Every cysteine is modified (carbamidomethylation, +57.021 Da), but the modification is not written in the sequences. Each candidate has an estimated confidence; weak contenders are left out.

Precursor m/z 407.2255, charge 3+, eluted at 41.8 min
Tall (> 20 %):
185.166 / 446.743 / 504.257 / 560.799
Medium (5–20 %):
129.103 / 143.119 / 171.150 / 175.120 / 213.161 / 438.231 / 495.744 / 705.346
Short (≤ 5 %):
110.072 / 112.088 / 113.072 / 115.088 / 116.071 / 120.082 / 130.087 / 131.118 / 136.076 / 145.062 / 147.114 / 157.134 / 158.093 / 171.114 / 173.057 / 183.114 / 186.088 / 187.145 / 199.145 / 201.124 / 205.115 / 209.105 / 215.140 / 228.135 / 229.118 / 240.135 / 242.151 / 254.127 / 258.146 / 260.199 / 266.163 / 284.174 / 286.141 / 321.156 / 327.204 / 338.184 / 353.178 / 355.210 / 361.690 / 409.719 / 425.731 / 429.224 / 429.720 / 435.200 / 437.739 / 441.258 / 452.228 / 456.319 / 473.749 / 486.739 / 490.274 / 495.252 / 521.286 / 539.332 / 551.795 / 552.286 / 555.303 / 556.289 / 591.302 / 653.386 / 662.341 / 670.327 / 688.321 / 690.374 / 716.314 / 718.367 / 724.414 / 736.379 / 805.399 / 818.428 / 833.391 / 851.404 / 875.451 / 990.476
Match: VLDGLNRNYR
Certainty: high, 99%
Mods: none | Formula: C52H86N18O16 | Mass error: +6.3 ppm
Ions assigned:
112.088 immonium R-NH3
136.076 immonium Y
143.119 GL-CO internal
145.062 DG-CO internal
158.093 y1-NH3
171.114 GL internal
173.057 DG internal
175.120 y1
185.166 a2
201.124 LD-CO internal
213.161 b2
228.135 LN internal
229.118 LD internal
286.141 LDG internal
321.156 y2-NH3
338.184 y2
353.178 y5-NH3^2
361.690 y5^2
409.719 y6-NH3^2
435.200 y3-NH3
438.231 y7-NH3^2
441.258 GLNR internal
446.743 y7^2
452.228 y3
495.252 y8-H2O^2
495.744 y8-NH3^2
504.257 y8^2
551.795 y9-H2O^2
552.286 y9-NH3^2
560.799 y9^2
591.302 y4-NH3
705.346 y5-NH3
818.428 y6-NH3
875.451 y7-NH3
990.476 y8-NH3

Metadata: organism=Homo sapiens. Sample conditions: method: Q Exactive, LC-MS/MS. Protease used: trypsin. Fragmentation method: HCD.